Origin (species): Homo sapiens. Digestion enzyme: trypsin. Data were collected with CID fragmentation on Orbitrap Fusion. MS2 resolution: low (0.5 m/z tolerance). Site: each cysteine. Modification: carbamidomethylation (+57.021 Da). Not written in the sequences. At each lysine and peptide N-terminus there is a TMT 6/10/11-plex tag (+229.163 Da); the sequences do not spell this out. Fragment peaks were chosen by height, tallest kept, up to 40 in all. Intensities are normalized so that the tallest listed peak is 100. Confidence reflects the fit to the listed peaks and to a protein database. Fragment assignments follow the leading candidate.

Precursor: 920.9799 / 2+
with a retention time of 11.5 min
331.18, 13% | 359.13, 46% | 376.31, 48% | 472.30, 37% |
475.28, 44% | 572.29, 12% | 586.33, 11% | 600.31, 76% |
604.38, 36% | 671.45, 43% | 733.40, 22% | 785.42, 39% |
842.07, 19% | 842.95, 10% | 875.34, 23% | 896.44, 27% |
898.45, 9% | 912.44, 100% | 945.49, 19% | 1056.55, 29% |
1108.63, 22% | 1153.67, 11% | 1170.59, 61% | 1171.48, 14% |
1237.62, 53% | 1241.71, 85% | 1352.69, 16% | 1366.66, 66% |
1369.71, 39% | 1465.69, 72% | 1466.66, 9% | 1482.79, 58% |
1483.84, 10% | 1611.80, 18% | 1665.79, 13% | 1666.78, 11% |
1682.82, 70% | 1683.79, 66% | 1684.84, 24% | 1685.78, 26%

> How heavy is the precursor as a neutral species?
1839.945 Da = 2 × (m/z − 1.00728).

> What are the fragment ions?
{"376.31": "y1", "475.28": "y2", "604.38": "y3", "733.40": "y4", "896.44": "y5", "1056.55": "y6", "1170.59": "y7", "1241.71": "y8", "1369.71": "y9", "1482.79": "y10", "359.13": "b1", "472.30": "b2", "600.31": "b3", "671.45": "b4", "785.42": "b5", "945.49": "b6", "1108.63": "b7", "1237.62": "b8", "1366.66": "b9", "1465.69": "b10", "1352.69": "y9-NH3", "331.18": "a1", "572.29": "a3", "1171.48": "y7 isotope", "1466.66": "b10 isotope", "1483.84": "y10 isotope"}

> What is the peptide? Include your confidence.
ELQANCYEEVK
Est. probability: 99%

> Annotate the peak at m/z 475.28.
mz=475.28; ion=y2; description=the last 2 residues (VK), charge 1+

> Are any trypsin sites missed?
No site was missed.

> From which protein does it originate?
Cofilin-1 (CFL1, P23528), residues 134 to 144.